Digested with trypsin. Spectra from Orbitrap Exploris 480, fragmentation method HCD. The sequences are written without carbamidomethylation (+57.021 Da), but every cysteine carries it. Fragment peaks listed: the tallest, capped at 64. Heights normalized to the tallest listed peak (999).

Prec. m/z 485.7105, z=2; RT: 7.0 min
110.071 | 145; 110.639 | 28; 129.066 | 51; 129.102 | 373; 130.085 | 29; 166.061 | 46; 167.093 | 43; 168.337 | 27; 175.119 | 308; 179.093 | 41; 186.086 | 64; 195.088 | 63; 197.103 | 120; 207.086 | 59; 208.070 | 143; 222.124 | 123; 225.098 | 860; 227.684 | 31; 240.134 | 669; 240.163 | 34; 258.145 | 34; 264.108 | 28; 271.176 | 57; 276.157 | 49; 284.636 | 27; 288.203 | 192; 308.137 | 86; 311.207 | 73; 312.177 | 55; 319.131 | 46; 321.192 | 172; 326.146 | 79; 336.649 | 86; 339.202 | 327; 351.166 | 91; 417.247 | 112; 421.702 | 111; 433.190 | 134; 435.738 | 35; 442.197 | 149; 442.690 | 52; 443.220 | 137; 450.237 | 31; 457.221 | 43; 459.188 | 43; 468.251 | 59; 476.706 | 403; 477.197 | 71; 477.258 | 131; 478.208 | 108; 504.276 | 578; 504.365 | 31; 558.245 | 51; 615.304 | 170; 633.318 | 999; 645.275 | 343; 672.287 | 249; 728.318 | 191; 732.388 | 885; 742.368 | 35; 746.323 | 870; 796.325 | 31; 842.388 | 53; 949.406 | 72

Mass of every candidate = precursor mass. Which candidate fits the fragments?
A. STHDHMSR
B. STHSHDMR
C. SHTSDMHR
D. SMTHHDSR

C; SHTSDMHR. The b and y ions that match come to 4 for A, 5 for B, 9 for C and 3 for D.

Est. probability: 99%
Fragment matches:
746.323	y(6)
225.098	b(2)
476.706	precursor-18(2+)
645.275	y(5)
175.119	y(1)
728.318	y(6)-18
442.197	y(7)(2+)
110.071	imm. H
443.220	y(3)
433.190	y(7)-18(2+)
197.103	a(2)
308.137	b(3)-18
326.146	b(3)
477.197	precursor-17(2+)
207.086	b(2)-18
312.177	y(2)
558.245	y(4)